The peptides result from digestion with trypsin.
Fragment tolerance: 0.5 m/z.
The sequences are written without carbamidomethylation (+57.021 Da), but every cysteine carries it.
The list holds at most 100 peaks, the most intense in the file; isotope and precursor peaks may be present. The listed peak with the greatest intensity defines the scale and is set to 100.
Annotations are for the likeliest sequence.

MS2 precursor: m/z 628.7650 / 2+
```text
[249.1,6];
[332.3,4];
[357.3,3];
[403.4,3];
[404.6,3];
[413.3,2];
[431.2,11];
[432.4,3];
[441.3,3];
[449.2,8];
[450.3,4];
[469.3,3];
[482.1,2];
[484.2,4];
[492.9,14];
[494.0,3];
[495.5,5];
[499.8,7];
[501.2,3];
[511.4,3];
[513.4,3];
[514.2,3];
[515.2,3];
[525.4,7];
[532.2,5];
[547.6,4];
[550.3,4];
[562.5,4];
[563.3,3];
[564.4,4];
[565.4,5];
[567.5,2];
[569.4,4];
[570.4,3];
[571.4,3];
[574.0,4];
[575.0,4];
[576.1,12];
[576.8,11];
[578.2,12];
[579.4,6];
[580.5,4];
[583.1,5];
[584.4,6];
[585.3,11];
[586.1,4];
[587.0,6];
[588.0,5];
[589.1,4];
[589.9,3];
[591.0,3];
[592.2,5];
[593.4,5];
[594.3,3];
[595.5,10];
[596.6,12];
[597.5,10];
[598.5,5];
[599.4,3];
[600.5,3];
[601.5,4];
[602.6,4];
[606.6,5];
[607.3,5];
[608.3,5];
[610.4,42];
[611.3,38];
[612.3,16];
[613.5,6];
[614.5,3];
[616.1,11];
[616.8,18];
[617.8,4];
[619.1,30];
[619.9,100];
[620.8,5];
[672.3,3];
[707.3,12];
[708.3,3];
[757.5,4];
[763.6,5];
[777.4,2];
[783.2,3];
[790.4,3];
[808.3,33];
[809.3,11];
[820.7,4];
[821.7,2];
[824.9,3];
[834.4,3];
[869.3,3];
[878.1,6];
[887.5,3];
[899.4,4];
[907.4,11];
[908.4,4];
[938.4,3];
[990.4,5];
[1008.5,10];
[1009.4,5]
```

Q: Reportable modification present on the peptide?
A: Yes. Reportable: oxidation on M1.

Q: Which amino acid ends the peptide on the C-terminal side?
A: R = arginine.

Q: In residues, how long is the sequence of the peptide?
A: The peptide has 10 residues.

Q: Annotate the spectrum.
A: 578.2: y4, 707.3: y5 +E, 808.3: y6 +T, 907.4: y7 +V, 1008.5: y8 +T, 249.1: b2 +M[Oxidation]T, 550.3: b5 +TVT, 431.2: b4-H2O or y3-H2O, 619.9: p-H2O(2+), 708.3: y5 M+1, 809.3: y6 M+1, 908.4: y7 M+1, 1009.4: y8 M+1

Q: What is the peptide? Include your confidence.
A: M[Oxidation]TTVTEENCR 0.99

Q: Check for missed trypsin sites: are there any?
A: It has none.

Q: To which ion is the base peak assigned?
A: For m/z 619.9, the assignment is p-H2O(2+): the whole peptide after loss of water.

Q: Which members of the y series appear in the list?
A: y4, y5, y6, y7 and y8.

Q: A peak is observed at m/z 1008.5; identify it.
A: m/z 1008.5 is y8: the last 8 residues (TVTEENCR), charge 1+.